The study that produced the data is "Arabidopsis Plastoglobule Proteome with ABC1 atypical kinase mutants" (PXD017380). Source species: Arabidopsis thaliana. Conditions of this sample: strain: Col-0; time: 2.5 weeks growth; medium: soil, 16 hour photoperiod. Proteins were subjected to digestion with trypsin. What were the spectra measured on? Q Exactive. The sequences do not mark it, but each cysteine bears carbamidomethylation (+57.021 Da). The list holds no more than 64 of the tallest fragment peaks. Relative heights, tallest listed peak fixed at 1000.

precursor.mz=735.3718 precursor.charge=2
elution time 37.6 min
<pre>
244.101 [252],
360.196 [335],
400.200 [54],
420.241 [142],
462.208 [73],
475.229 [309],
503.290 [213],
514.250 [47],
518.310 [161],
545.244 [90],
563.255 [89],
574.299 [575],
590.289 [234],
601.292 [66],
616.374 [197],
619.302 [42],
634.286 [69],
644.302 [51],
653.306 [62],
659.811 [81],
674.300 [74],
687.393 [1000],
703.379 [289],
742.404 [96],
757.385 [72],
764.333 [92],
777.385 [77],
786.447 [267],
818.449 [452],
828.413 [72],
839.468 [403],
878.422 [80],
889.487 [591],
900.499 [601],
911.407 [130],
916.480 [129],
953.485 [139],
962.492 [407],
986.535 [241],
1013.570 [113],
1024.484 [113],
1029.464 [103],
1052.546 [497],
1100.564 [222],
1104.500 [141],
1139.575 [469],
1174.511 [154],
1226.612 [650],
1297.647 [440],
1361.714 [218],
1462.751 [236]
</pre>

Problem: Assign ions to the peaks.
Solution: 503.290 y(5), 616.374 y(6) +L, 687.393 y(7) +A, 818.449 y(8) +M, 889.487 y(9) +A, 1052.546 y(10) +Y, 1139.575 y(11) +S, 1226.612 y(12) +S, 1297.647 y(13) +A, 563.255 b(6)-H2O, 634.286 b(7)-H2O

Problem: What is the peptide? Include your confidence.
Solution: TAASSYAMALADVAK
Reliability: 99%

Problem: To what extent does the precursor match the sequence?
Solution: The calculated m/z is 735.3689, so the error is +4.0 ppm.

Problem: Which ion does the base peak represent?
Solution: You are looking at y(7) at m/z 687.393, which corresponds to the last 7 residues (ALADVAK), charge 1+.